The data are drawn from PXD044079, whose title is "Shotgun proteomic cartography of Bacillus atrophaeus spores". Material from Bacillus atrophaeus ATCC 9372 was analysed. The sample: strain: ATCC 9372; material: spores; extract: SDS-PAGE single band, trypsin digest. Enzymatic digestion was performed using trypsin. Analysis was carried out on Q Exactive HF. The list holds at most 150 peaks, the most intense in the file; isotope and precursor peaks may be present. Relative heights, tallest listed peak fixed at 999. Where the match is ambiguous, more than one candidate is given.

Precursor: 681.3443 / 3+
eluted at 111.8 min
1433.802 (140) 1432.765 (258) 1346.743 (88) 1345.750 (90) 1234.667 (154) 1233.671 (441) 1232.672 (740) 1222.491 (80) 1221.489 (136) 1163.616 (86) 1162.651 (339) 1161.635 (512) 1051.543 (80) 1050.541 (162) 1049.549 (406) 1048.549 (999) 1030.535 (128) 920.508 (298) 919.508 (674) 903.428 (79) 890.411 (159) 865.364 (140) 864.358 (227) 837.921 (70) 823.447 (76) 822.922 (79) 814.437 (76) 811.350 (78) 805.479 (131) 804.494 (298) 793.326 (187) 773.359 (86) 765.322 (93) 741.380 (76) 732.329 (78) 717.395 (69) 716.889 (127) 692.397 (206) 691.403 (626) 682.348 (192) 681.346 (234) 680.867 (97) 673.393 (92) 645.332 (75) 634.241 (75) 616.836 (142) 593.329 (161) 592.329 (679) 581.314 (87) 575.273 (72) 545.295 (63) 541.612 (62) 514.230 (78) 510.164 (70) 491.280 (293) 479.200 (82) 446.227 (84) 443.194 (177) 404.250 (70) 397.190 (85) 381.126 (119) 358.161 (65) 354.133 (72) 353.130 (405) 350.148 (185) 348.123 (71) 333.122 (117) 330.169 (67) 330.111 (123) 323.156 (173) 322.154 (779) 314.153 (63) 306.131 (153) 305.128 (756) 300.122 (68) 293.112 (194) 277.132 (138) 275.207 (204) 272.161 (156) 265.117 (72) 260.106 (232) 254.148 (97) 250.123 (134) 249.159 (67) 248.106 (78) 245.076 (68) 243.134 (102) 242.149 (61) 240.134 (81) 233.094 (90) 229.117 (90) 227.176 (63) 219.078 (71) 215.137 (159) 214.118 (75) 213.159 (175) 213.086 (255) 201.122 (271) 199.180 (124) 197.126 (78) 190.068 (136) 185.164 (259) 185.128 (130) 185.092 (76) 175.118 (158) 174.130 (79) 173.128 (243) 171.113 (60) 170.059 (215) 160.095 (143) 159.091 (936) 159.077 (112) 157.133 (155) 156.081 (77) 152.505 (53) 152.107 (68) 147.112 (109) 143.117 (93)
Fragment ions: 147.112 (y(1) +K), 275.207 (y(2) +K), 404.250 (y(3) +E), 491.280 (y(4) +S), 592.329 (y(5) +T), 691.403 (y(6) +V), 804.494 (y(7) +I), 919.508 (y(8) +D), 1048.549 (y(9) +E), 1161.635 (y(10) +I), 581.314 (y(10)++), 1232.672 (y(11) +A), 616.836 (y(11)++), 1345.750 (y(12) +I), 673.393 (y(12)++), 1432.765 (y(13) +S), 716.889 (y(13)++), 350.148 (b(2) +WY), 479.200 (b(3) +E), 1030.535 (y(9)-H2O), 837.921 (y(15)-H2O++), 322.154 (a(2)), 681.346 (parent+++), 157.133 (internal IA-CO), 173.128 (internal SI-CO), 185.128 (internal IA), 185.164 (internal IV-CO), 201.122 (internal SI), 213.159 (internal IV), 215.137 (internal IE-CO), 219.078 (internal MS), 229.117 (internal DI), 243.134 (internal IE), 245.076 (internal ED), 254.148 (internal SIA-H2O), 265.117 (internal YE-CO), 272.161 (internal SIA), 293.112 (internal YE), 330.111 (internal EMS-H2O), 348.123 (internal EMS), 358.161 (internal IED), 446.227 (internal TSEK), 159.091 (imm. W), 160.095 (imm. W M+1), 174.130 (internal SI-CO M+1), 323.156 (a(2) M+1), 593.329 (y(5) M+1), 717.395 (y(13)++ M+1), 920.508 (y(8) M+1), 1049.549 (y(9) M+1), 1233.671 (y(11) M+1), 1234.667 (y(11) M+2), 1346.743 (y(12) M+1)
Leading candidate: WYEMSIAIEDIVTSEKK
Match confidence: confident
Error: +1.6 ppm; Share of listed intensity explained: 61%; Cleavages seen: 15 of 16; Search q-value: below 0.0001; From protein: Citrate synthase (BATR1942_12355, A0ABM5LZZ4); Protein positions: 286-302; Taxon: Bacillus atrophaeus; Neutral mass: 2041.011 Da